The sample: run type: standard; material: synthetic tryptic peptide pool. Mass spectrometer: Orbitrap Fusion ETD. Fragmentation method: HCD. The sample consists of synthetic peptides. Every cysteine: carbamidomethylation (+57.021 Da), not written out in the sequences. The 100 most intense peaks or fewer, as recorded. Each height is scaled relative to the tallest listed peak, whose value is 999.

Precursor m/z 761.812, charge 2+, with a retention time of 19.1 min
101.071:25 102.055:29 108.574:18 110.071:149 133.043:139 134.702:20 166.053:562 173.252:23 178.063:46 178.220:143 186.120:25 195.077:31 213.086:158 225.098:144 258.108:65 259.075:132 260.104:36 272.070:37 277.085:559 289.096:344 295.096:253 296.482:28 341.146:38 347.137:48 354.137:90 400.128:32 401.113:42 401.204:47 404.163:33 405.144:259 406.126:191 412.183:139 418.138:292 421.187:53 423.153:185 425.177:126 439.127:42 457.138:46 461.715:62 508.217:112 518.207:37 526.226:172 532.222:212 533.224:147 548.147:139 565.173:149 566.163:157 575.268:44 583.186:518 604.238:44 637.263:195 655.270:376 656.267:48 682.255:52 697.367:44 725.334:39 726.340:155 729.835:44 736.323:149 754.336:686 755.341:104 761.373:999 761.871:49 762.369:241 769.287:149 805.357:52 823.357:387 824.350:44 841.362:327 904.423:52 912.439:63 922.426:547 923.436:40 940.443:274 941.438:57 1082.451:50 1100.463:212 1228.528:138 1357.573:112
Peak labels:
ion	m/z
y1 +M[+15.9949]	166.053
y2 +E	295.096
y3 +Q	423.153
y4 +C	583.186
y5 +V	682.255
y6 +S	769.287
b2 +HS	225.098
b3 +E	354.137
b4 +A	425.177
b5 +T	526.226
b6 +E	655.270
b7 +V	754.336
b8 +S	841.362
b8 2+	421.187
b9 +V	940.443
b10 +C	1100.463
b11 +Q	1228.528
b12 +E	1357.573
y2-H2O	277.085
y3-H2O	405.144
y3-NH3	406.126
y4-H2O	565.173
y4-NH3	566.163
b5-H2O	508.217
b6-H2O	637.263
b7-H2O	736.323
b8-H2O	823.357
b8-H2O 2+	412.183
b9-H2O	922.426
b9-H2O 2+	461.715
b10-H2O	1082.451
a7	726.340
a9	912.439
internal-QE	258.108
internal-VC	260.104
internal-CQ	289.096
internal-SVC	347.137
internal-CQE-H2O	400.128
internal-ATEV	401.204
internal-CQE	418.138
imm Q	101.071
imm E	102.055
imm H	110.071
imm C(cam)	133.043
b6 isotope	656.267
b7 isotope	755.341
b8-H2O isotope	824.350
b9-H2O isotope	923.436
b9 isotope	941.438
Top hit: HSEATEVSVCQEM[+15.9949]
Confidence: near certain
PTMs: oxidation on M13
Molecular formula: C59H95N17O26S2
Bonds covered: 11 of 12
Neutral mass: 1521.609 Da
Cleavage: one end was not made by the enzyme